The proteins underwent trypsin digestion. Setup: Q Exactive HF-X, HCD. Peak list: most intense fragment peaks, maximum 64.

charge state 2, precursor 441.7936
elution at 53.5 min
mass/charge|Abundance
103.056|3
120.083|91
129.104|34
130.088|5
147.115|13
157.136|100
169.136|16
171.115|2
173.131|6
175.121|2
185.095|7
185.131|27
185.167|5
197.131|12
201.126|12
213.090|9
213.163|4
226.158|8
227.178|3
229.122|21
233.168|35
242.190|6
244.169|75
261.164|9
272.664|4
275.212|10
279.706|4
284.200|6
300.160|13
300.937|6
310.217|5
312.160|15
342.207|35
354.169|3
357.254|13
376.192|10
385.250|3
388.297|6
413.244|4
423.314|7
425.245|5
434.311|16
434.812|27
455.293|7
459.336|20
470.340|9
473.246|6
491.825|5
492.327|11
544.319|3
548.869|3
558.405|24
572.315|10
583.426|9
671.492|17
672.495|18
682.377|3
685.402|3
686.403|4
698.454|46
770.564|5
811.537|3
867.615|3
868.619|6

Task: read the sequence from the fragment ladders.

The precursor's neutral mass is 881.573 Da, given m/z 441.7936 and charge 2+.

In the y series, reading runs from the C-terminus and begins at water plus a proton (19.018):
y1 147.115: +128.097 = K
y2 244.169: +97.054 = P
y3 357.254: +113.085 = L/I
y4 470.340: +113.086 = L/I
y5 583.426: +113.086 = L/I
y6 698.454: +115.028 = D
y7 811.537: +113.083 = L/I
The whole peptide (MH+) lies 71.04 above the last y ion, matching A

We read the b series from the N-terminus, starting from a proton (1.007):
b2 185.131: +184.124 = perhaps A + L/I (order unknown)
b3 300.160: +115.029 = D
b4 413.244: +113.084 = L/I

ALDILLPK matches; calculated mass 881.559 Da. Note that the steps do not separate L from I.

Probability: 99%
Annotated peaks:
157.136,a2
244.169,y2
698.454,y6
342.207,int LDI
129.104,y1-18
185.131,b2
357.254,y3
147.115,y1
300.160,b3
583.426,y5
470.340,y4
226.158,y2-18
455.293,int LDIL
130.088,y1-17
413.244,b4
811.537,y7
385.250,a4